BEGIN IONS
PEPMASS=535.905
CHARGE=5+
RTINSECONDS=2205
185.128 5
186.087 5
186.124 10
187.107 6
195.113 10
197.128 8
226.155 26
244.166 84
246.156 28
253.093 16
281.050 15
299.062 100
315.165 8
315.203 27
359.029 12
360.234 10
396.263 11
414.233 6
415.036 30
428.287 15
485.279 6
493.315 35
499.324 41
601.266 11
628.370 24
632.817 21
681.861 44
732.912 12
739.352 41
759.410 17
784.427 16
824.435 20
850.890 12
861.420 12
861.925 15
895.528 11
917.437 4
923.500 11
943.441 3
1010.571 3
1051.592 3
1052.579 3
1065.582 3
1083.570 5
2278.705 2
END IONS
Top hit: VTNVNKQPKPTASVKPVQMEALAPK (0.99)
Elemental formula: C118H203N33O35S | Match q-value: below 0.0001 | Protein's organism: Mus musculus
Annotated peaks: 226.155 = y2-H2O, 244.166 = y2, 315.165 = b3, 315.203 = y3, 414.233 = b4, 428.287 = y4, 499.324 = y5, 628.370 = y6, 732.912 = b14 2+, 759.410 = y7, 784.427 = b7, 1010.571 = y19 2+, 1065.582 = y10-H2O, 1083.570 = y10

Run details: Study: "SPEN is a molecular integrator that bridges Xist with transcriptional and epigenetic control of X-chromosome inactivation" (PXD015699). The material is from Mus musculus. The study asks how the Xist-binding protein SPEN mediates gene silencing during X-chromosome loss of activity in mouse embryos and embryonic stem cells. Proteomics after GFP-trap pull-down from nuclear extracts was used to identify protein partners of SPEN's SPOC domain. Recorded for this sample: material: nuclear extract; extract: GFP-trap immunoprecipitate. Cleaved with trypsin. These are HCD spectra acquired on Q Exactive HF-X.